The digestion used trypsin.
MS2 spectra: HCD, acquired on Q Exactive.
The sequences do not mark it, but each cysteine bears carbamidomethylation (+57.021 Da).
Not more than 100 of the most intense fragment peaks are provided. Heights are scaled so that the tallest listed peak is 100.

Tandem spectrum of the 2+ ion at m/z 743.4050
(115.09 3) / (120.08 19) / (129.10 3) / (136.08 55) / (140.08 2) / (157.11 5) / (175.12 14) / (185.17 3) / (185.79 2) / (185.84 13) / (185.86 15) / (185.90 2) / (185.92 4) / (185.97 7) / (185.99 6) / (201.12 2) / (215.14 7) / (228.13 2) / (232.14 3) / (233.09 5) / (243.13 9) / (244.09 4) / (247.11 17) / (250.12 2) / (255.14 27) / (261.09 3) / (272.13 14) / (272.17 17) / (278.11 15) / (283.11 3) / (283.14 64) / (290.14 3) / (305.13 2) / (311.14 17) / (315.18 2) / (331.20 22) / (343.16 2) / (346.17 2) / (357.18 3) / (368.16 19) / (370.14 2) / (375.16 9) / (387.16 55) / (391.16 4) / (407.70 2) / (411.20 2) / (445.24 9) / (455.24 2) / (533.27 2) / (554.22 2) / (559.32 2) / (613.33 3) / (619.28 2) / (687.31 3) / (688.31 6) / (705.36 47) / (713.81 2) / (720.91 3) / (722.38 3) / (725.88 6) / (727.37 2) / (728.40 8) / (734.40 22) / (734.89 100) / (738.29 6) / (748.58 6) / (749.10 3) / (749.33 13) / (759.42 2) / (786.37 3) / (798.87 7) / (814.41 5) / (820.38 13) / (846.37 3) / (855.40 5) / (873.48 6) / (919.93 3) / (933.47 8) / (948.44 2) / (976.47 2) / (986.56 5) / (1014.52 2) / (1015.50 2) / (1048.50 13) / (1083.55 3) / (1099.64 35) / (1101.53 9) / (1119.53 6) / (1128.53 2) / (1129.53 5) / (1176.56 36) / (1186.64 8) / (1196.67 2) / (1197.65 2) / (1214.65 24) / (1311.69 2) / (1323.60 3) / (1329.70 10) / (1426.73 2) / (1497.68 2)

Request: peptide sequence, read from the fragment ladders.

The uncharged mass of the precursor at m/z 743.4050 (2+) is 1484.795 Da.

y ions in order from the C-terminus, measured from water plus a proton (19.018):
y1 175.12: +156.10 = R
y2 272.17: +97.05 = P
y 559.32: +287.15 = perhaps M + R (order unknown)
y 873.48: +314.16 = perhaps K + W (order unknown)
y 986.56: +113.08 = L/I
y 1099.64: +113.08 = L/I
y 1329.70: +230.06 = a mass that would fit D + D
Gap from the last y ion to MH+: 156.10 = R

b series read N-terminus first; origin at a proton (1.007):
b2 272.13: +271.12 = perhaps D + R (order unknown)
b3 387.16: +115.03 = D
b5 613.33: +226.17 = a mass that would fit L/I + L/I
b6 727.37: +114.04 = N
b7 814.41: +87.04 = S
b9 1014.52: +200.11 = perhaps L/I + S, or T + V (order unknown)
b11 1214.65: +200.13 = perhaps L/I + S, or T + V (order unknown)
b12 1311.69: +97.04 = P
Remainder from the last b ion to MH+ minus water: 156.10 = R

The complement of y 1329.70 lies 115.02 from b 272.13: D
The complement of y 559.32 lies 113.08 from b 814.41: L/I
The complement of y 559.32 lies 87.03 from b 1014.52: S

Together the steps give RDDLLNSLS{200.13}PR, with each open stretch written as its mass. Leu and Ile weigh the same, so both are written L.

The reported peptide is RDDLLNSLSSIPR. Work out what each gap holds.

200.13: SI, 200.116 by calculation
The whole peptide comes to 1484.795 Da, against 1484.795 measured.

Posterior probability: 99%
Peak assignments:
- y1-H2O, 157.11
- y1, 175.12
- y2-NH3, 255.14
- b2, 272.13
- y2, 272.17
- b3-NH3, 370.14
- b3, 387.16
- b7++, 407.70
- b8-H2O++, 455.24
- y5, 559.32
- b5, 613.33
- b6, 727.37
- precursor-H2O++, 734.40
- precursor-NH3++, 734.89
- b7, 814.41
- y8, 873.48
- y9, 986.56
- b9, 1014.52
- b10-H2O, 1083.55
- y10, 1099.64
- a11, 1186.64
- y11-H2O, 1196.67
- y11-NH3, 1197.65
- b11, 1214.65
- b12, 1311.69
- y12, 1329.70